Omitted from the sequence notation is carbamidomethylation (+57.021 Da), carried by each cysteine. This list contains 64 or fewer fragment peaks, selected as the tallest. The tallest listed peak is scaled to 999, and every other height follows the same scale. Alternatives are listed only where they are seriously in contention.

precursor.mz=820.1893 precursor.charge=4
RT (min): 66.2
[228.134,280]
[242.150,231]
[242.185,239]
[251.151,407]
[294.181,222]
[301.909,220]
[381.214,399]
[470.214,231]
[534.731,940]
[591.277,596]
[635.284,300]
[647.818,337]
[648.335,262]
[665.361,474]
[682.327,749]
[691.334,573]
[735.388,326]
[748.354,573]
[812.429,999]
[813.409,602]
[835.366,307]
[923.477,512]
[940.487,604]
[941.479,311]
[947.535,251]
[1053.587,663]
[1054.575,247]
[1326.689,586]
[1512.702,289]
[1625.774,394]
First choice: HIMGFSHEEILSMLKVVSSVLQFGNISFK - very high
Modified residues: none | Chemical formula: C150H237N37O41S2 | Calculated monoisotopic mass: 3276.7039 Da | Mass error: +7.4 ppm | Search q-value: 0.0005 | Organism: Homo sapiens | Observed mass: 3276.728 Da | Cleavage: one end was not made by the enzyme
Ion assignments:
294.18,y2
381.21,y3
665.36,y6
812.43,y7
940.49,y8
1053.59,y9
1326.69,y12
251.15,b2
470.21,b8++
534.73,b9++
591.28,b10++
647.82,b11++
691.33,b12++
1512.70,b13
1625.77,b14
813.41,b14++
648.34,y6-NH3
923.48,y8-NH3
682.33,b12-H2O++
228.13,int(NI)
242.15,int(LQ)
242.19,int(LK)

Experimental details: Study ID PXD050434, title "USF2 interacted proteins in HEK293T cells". The sample was prepared from Homo sapiens. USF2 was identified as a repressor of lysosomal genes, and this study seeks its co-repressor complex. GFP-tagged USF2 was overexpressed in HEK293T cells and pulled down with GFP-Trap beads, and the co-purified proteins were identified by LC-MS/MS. The sample: strain: HEK293T; material: cells; genotype: overexpression of GFP-USF2; treatment: GFP-Trap pull-down (bait GFP-USF2); extract: GFP-Trap eluate. Digested with trypsin. Precursors were fragmented using HCD; instrument: Orbitrap Exploris 240.